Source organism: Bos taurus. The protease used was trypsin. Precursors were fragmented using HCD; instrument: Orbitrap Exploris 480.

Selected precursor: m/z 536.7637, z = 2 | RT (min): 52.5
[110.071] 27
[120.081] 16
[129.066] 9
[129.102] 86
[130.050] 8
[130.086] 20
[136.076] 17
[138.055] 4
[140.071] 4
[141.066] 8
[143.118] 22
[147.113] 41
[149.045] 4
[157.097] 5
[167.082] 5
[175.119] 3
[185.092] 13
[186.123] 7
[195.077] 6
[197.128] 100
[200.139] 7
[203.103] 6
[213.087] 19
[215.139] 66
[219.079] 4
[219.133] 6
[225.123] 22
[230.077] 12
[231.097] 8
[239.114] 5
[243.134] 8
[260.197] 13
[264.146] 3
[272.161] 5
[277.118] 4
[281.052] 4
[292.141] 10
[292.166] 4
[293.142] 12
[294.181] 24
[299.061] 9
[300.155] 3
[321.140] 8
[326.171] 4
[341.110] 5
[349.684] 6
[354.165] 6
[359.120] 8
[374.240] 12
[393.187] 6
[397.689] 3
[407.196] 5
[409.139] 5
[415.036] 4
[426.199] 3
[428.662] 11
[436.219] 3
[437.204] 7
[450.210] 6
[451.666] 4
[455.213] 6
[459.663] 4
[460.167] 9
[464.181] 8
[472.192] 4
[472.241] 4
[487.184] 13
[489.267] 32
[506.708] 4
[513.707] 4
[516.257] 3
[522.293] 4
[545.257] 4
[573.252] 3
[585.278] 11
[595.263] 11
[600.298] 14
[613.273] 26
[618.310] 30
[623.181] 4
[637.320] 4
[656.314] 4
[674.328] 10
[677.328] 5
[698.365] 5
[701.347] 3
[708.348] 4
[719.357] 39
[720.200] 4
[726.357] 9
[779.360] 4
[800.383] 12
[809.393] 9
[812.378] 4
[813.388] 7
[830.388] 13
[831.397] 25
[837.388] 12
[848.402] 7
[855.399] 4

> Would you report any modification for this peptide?
Yes - cyclisation to pyroglutamate on the N-terminus.

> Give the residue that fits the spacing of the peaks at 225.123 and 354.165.
The residue mass of glutamate (E) is 129.043, which matches the gap of 129.042.

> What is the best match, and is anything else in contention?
{"[Gln->pyro-Glu]-QLETEDNIK": "99%"}

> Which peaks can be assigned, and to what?
147.113 → y1
260.197 → y2
374.240 → y3
489.267 → y4
618.310 → y5
719.357 → y6
848.402 → y7
225.123 → b2
354.165 → b3
455.213 → b4
129.102 → y1-18
130.086 → y1-17
472.241 → y4-17
600.298 → y5-18
701.347 → y6-18
830.388 → y7-18
437.204 → b4-18
197.128 → a2
326.171 → a3
341.110 → int. EDN-18
359.120 → int. EDN
460.167 → int. TEDN
Likely also present: SGKYDLDFK (2+), giving y2 294.181, b4 436.219, y4 522.293, y5 637.320, b7 779.360, y6 800.383